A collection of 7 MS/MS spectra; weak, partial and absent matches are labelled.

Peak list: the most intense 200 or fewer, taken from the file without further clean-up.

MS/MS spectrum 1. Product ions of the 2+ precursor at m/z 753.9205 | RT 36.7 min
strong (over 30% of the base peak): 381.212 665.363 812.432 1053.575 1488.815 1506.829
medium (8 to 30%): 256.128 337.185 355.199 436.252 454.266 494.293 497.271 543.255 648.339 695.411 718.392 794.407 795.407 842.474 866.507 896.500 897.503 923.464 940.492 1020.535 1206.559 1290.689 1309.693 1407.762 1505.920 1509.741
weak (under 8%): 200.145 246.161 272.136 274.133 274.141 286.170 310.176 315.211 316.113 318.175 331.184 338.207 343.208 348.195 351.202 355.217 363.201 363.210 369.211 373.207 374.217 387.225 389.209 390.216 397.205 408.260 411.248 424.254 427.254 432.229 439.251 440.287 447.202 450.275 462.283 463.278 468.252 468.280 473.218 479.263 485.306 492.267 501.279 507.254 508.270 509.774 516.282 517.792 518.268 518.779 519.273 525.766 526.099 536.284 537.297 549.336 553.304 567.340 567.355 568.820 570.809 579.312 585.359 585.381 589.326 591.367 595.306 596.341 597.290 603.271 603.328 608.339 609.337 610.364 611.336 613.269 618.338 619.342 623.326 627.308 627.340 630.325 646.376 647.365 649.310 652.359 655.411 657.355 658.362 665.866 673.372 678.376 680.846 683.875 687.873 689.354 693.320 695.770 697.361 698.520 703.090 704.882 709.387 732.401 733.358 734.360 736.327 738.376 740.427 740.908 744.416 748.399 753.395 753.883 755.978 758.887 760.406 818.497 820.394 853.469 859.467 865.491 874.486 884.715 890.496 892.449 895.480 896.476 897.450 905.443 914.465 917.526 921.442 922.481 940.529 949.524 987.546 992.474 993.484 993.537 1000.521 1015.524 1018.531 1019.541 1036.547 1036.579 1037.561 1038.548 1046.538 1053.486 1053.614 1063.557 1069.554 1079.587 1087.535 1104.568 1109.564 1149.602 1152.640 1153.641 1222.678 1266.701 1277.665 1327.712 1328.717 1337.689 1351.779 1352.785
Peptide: VVSS(-18.01)VLQFGNISFK (prob. 75%); VVS(-18.01)SVLQFGNISFK (prob. 15%)
Same sequence; the site is what is uncertain.
Protein: Myosin-10 (Myh10, Q61879)
Position in protein: 349-362
Measured neutral mass: 1505.826 Da
Ion assignments (top candidate): {"381.212": "y3", "494.293": "y4", "608.339": "y5", "665.363": "y6", "812.432": "y7", "940.492": "y8", "1053.575": "y9", "1152.640": "y10", "611.336": "y11++", "1407.762": "y13", "355.199": "b4", "454.266": "b5", "567.355": "b6", "695.411": "b7", "842.474": "b8", "363.201": "y3-H2O", "648.339": "y6-NH3", "922.481": "y8-H2O", "923.464": "y8-NH3", "1036.547": "y9-NH3", "518.779": "y9-NH3++", "1290.689": "y12-H2O", "337.185": "b4-H2O", "436.252": "b5-H2O", "549.336": "b6-H2O", "678.376": "b7-NH3", "1506.829": "precursor", "256.128": "internal VSS(-18.01)", "348.195": "internal ISF", "369.211": "internal SS(-18.01)VL", "447.202": "internal QFGN", "609.337": "y5 iso1", "1153.641": "y10 iso1"}

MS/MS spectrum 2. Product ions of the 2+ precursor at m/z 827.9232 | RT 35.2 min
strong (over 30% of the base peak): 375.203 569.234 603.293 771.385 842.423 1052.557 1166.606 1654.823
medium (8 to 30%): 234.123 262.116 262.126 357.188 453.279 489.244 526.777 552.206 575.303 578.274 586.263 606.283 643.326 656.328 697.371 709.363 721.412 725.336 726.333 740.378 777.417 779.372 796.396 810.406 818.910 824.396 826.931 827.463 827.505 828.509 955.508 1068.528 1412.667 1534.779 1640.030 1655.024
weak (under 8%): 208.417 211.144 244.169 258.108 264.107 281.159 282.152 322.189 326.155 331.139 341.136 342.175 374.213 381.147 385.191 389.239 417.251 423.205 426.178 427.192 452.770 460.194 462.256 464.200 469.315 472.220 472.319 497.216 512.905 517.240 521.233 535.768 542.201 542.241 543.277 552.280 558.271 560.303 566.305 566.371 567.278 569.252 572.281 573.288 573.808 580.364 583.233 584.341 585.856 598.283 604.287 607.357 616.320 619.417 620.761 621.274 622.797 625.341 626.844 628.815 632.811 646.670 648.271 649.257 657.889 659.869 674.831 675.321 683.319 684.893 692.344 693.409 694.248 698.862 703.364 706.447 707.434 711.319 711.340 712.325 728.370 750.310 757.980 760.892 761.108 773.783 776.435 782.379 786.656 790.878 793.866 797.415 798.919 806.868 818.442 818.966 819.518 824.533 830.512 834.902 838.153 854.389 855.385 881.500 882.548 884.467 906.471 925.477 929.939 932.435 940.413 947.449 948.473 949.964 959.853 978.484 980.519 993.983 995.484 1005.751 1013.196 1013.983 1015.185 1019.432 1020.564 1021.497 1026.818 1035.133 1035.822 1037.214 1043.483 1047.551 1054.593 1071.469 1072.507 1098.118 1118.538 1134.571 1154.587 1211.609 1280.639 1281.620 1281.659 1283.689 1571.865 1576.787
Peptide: NFINNPLAQAD(-18.01)WAAK (prob. 85%)
Calculated monoisotopic mass: 1653.8263 Da
Matched intensity: 36%
Protein: Myosin-9 (Myh9, Q8VDD5)
Position in protein: 15-29
Measured neutral mass: 1653.832 Da
Ion assignments: {"572.281": "y5", "643.326": "y6", "771.385": "y7", "842.423": "y8", "955.508": "y9", "1052.557": "y10", "526.777": "y10++", "1166.606": "y11", "1280.639": "y12", "697.371": "y13++", "262.116": "b2", "375.203": "b3", "489.244": "b4", "603.293": "b5", "884.467": "b8", "357.188": "b3-H2O", "472.220": "b4-NH3", "586.263": "b5-NH3", "683.319": "b6-NH3", "796.396": "b7-NH3", "234.123": "a2", "818.910": "precursor-H2O++", "211.144": "internal PL", "426.178": "internal AD(-18.01)WA"}

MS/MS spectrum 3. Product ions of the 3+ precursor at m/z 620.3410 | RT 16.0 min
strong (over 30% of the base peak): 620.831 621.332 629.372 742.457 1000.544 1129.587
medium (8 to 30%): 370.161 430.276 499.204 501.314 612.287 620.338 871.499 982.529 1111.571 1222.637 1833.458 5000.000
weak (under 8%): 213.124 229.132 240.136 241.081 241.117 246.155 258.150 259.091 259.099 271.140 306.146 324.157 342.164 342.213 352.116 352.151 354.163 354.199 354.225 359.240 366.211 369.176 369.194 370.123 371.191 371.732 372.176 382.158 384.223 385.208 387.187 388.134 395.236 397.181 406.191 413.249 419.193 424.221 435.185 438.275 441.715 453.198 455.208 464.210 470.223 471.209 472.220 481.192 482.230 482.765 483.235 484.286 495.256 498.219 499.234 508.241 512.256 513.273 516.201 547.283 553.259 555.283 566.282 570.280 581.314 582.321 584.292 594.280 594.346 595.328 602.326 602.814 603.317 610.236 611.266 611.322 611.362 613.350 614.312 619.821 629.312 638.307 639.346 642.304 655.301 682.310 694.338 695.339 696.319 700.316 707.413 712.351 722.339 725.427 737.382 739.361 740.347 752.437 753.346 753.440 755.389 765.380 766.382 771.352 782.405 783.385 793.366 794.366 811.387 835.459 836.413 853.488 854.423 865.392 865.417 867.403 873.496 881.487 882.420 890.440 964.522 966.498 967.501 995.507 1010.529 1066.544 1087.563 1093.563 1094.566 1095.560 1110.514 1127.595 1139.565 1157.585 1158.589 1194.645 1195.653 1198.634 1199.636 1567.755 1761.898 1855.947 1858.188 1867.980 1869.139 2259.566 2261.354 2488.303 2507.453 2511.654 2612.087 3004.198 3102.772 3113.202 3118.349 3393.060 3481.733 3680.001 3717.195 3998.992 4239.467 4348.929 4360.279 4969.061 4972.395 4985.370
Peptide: MQLAKREEELQAALAR picked at isotope +2 (prob. 85%); MQLARKEEELQAALAR picked at isotope +2 (prob. 10%)
Two adjacent residues could be the other way round.
Calculated monoisotopic mass: 1855.9938 Da
Matched intensity: 41%
Protein: Myosin tail domain-containing protein (Myh9, Q3UFT0)
Position in protein: 75-90
Measured neutral mass: 1858.001 Da (M+2 peak)
Ion assignments (top candidate): {"246.155": "y2", "359.240": "y3", "430.276": "y4", "501.314": "y5", "629.372": "y6", "742.457": "y7", "371.732": "y7++", "871.499": "y8", "1000.544": "y9", "1129.587": "y10", "229.132": "y2-NH3", "342.213": "y3-NH3", "413.249": "y4-NH3", "484.286": "y5-NH3", "725.427": "y7-NH3", "853.488": "y8-H2O", "982.529": "y9-H2O", "1111.571": "y10-H2O", "241.081": "internal EE-H2O", "259.091": "internal EE", "271.140": "internal QAA", "354.163": "internal EEL-H2O", "370.123": "internal EEE-H2O", "371.191": "internal ELQ", "372.176": "internal EEL", "384.223": "internal LQAA", "388.134": "internal EEE"}

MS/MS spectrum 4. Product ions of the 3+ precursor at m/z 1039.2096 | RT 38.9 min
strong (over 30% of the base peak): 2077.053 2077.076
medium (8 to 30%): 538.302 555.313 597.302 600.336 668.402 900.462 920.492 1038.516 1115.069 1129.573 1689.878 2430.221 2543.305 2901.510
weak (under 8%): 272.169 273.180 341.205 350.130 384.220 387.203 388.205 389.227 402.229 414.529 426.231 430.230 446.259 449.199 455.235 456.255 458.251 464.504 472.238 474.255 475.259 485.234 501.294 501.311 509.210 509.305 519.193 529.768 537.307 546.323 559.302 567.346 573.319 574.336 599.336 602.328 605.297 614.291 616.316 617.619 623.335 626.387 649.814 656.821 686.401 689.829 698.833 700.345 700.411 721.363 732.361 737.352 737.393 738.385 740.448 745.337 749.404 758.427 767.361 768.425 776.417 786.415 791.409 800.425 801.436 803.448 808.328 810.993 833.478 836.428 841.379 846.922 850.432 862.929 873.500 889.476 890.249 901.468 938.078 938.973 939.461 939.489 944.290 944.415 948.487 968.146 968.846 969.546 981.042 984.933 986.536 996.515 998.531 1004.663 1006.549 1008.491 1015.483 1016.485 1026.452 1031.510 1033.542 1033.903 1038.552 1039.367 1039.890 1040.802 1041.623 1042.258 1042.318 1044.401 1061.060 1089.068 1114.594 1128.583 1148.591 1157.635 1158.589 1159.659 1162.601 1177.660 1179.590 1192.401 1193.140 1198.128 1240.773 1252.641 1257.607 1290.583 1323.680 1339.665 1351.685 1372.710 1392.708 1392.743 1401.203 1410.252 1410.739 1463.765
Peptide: TLTGTVID(+57.02)SGDGVTHVIPVAEGYVIGSC(+57.02)IK (prob. 30%); TLTGTVIDSGDGVTH(+57.02)VIPVAEGYVIGSC(+57.02)IK (prob. 5%)
Same sequence; the site is what is uncertain.
Measured neutral mass: 3114.607 Da
Ion assignments (top candidate): {"776.417": "y7", "939.489": "y8", "996.515": "y9", "1392.708": "y13", "1129.573": "y22++", "2430.221": "y23", "2543.305": "y24", "2901.510": "y28", "474.255": "b5", "573.319": "b6", "686.401": "b7", "1089.068": "b22++", "758.427": "y7-H2O", "1179.590": "y11-NH3", "555.313": "b6-H2O", "668.402": "b7-H2O", "1339.665": "b27-H2O++", "446.259": "a5", "1033.542": "precursor-NH3+++"}

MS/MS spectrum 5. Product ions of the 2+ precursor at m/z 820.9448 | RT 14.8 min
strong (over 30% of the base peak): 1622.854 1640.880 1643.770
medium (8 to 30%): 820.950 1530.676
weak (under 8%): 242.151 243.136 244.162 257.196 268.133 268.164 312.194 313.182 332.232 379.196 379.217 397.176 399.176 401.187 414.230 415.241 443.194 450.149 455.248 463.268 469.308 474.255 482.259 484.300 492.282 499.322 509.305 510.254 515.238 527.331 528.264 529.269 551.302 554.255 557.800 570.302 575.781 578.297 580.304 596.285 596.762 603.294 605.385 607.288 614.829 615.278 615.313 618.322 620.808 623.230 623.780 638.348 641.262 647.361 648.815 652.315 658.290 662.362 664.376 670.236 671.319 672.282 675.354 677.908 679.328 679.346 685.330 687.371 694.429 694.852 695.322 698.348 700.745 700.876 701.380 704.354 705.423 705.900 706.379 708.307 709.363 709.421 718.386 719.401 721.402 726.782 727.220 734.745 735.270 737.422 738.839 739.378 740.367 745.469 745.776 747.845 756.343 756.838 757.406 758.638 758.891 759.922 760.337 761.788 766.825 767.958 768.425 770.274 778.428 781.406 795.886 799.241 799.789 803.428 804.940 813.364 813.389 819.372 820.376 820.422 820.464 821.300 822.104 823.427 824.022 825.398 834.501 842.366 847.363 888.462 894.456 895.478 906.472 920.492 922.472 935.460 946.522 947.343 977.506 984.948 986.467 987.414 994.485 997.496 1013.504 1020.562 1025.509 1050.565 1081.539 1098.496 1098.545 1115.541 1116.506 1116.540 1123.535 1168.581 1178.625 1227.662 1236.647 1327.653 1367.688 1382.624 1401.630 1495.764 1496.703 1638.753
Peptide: QIATLHAQVTDMK(+57.02)K (prob. 30%)
Measured neutral mass: 1639.875 Da
Ion assignments: {"332.232": "y2", "463.268": "y3", "578.297": "y4", "679.346": "y5", "778.428": "y6", "906.472": "y7", "977.506": "y8", "1227.662": "y10", "242.151": "b2", "313.182": "b3", "414.230": "b4", "664.376": "b6", "1178.625": "b11", "888.462": "y7-H2O", "1495.764": "y13-NH3", "509.305": "b5-H2O", "647.361": "b6-NH3", "718.386": "b7-NH3", "739.378": "b13-NH3++", "1640.880": "precursor"}

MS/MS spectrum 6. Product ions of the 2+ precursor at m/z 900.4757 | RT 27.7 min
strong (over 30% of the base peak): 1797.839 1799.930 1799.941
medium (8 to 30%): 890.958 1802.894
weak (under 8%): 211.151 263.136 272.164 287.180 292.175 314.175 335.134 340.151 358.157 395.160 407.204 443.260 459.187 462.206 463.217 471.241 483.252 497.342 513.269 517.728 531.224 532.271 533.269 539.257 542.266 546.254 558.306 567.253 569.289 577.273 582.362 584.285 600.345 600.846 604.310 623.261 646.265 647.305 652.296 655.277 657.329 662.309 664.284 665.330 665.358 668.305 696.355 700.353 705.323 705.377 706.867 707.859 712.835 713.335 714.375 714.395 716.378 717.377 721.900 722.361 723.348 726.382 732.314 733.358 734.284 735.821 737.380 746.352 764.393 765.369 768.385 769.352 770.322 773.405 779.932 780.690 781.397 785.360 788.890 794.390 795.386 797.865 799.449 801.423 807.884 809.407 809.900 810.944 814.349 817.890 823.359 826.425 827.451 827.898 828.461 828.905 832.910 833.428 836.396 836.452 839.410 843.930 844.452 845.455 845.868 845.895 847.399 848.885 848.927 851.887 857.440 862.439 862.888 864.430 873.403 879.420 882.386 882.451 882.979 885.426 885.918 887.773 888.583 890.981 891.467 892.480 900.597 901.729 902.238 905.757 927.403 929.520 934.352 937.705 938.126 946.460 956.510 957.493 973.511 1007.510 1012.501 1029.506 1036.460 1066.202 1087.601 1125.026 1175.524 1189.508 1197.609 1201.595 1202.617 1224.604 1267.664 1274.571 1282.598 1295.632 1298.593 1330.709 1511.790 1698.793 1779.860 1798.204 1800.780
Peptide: EIDLKDLEAQIEAANK (prob. 65%)
Measured neutral mass: 1798.937 Da
Ion assignments: {"532.271": "y5", "773.405": "y7", "844.452": "y8", "973.511": "y9", "1201.595": "y11", "665.358": "y12++", "721.900": "y13++", "358.157": "b3", "471.241": "b4", "714.375": "b6", "827.451": "b7", "956.510": "b8", "826.425": "y8-H2O", "340.151": "b3-H2O", "696.355": "b6-H2O", "569.289": "b10-H2O++", "799.449": "a7", "1799.930": "precursor", "845.455": "y8 iso1"}

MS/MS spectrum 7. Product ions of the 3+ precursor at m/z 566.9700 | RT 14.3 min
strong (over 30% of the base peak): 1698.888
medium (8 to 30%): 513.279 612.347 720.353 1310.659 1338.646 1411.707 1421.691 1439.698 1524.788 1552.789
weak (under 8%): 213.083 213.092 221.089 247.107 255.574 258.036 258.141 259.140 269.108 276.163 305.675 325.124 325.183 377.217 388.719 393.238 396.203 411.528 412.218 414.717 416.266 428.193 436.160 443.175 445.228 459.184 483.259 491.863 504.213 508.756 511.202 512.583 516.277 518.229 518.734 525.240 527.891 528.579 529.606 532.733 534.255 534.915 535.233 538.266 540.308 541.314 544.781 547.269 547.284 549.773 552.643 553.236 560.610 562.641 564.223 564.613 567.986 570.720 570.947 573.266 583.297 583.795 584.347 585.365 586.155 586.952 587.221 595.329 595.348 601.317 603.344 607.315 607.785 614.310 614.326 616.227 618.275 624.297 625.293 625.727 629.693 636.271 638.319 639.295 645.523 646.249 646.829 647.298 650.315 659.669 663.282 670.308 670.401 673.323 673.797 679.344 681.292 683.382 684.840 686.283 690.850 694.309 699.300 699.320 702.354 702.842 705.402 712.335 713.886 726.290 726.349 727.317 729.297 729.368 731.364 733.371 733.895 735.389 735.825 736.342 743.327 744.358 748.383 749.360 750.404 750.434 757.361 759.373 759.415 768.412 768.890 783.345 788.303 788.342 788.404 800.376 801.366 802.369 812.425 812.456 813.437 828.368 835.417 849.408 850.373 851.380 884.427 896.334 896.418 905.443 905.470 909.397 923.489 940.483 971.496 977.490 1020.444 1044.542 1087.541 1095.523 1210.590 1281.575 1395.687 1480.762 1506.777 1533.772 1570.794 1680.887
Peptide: LRENVFQEH(+57.02)QTLK (prob. 65%); LRENVFQE(+57.02)HQTLK (prob. 10%)
Same sequence; the site is what is uncertain.
Measured neutral mass: 1697.888 Da
Ion assignments (top candidate): {"683.382": "y5", "812.425": "y6", "940.483": "y7", "1087.541": "y8", "513.279": "b4", "612.347": "b5", "759.415": "b6", "508.756": "b8++", "1210.590": "b9", "1338.646": "b10", "1439.698": "b11", "720.353": "b11++", "1552.789": "b12", "1411.707": "y11-H2O", "595.329": "b5-NH3", "1421.691": "b11-H2O", "584.347": "a5", "1310.659": "a10", "1524.788": "a12", "1698.888": "precursor", "553.236": "internal EH(+57.02)QT"}

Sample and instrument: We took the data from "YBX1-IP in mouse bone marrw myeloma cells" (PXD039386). Derived from Mus musculus. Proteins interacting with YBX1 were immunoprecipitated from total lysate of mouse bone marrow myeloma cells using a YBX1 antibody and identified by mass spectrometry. Cell lysis, YBX1 immunoprecipitation, SDS-PAGE, in-gel reduction (DTT), alkylation (iodoacetamide) and trypsin digestion, peptide extraction with acetonitrile/formic acid; LC-MS/MS on Q Exactive HF. Enzymatic digestion was performed using trypsin. Mass spectrometer Q Exactive HF, fragmentation CID.